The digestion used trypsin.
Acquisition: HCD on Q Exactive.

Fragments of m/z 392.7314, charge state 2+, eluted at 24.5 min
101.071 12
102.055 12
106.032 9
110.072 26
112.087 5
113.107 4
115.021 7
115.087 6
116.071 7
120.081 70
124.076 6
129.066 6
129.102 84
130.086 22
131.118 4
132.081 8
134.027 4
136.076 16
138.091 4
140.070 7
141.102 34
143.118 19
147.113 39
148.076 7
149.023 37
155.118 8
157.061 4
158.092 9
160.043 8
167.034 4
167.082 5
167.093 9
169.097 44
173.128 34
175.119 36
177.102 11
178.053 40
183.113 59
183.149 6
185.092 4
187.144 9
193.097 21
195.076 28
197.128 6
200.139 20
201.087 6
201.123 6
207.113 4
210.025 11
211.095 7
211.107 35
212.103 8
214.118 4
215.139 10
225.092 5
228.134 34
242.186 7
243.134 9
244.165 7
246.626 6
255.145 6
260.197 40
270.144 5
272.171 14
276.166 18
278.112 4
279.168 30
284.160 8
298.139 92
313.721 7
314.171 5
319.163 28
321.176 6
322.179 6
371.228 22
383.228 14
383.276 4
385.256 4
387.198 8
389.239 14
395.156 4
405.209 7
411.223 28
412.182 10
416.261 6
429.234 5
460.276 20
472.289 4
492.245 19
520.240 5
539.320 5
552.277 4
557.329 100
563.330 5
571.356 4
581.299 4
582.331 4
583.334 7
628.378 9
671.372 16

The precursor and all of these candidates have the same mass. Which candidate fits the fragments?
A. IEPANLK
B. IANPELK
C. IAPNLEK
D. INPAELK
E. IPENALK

D, peptide INPAELK. The b and y ions that match come to 5 for A, 4 for B, 3 for C, 8 for D and 3 for E.

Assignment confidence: 0.99
Peak annotations:
y1	147.113
y2	260.197
y3	389.239
y4	460.276
y5	557.329
y5++	279.168
y6	671.372
b2	228.134
y1-H2O	129.102
y1-NH3	130.086
y2-H2O	242.186
y3-H2O	371.228
y5-H2O	539.320
b2-NH3	211.107
a2	200.139
int(PAE)	298.139
int(AEL)	314.171
int(PAEL)	411.223
int(NPAE)	412.182
E immonium	102.055